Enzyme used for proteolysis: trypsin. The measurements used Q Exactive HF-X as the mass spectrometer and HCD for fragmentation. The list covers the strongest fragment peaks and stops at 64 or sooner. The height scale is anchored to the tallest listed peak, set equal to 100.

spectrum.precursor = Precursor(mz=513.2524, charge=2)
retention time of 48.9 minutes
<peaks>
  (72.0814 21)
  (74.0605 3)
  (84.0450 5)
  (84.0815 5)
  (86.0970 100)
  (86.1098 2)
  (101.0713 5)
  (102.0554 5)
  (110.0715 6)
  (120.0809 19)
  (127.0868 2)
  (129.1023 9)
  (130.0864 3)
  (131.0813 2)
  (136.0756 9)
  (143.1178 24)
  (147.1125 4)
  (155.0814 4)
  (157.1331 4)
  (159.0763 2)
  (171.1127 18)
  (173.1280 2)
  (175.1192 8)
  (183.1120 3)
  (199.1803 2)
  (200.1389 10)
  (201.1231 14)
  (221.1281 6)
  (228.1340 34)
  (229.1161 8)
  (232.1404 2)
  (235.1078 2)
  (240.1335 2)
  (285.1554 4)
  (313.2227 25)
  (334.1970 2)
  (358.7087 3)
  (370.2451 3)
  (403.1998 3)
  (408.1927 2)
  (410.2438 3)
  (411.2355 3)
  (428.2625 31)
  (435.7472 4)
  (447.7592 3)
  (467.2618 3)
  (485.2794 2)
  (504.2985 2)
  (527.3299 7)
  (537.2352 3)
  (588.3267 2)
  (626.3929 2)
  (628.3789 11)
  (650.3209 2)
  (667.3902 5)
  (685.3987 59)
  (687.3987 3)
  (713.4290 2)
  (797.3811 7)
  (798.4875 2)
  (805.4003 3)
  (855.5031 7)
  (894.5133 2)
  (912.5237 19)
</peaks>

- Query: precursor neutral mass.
  1024.490 Da, where the mass equals 2 times (m/z − 1.00728).

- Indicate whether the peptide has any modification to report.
  The answer is no.

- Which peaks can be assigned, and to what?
  imm. L/I (86.0970); imm. V (72.0814); imm. F (120.0809); a(2) (201.1231); y(2)-H2O (200.1389); y(1)-H2O (129.1023); b(2) (229.1161); y(7) (797.3811); imm. K-NH3 (84.0815); imm. E-H2O (84.0450); imm. E (102.0554); y(1) (147.1125); y(1)-NH3 (130.0864); y(5) (537.2352); y(6) (650.3209); y(4) (408.1927)

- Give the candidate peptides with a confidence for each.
  VEFLECSAK (99%)

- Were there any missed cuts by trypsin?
  No.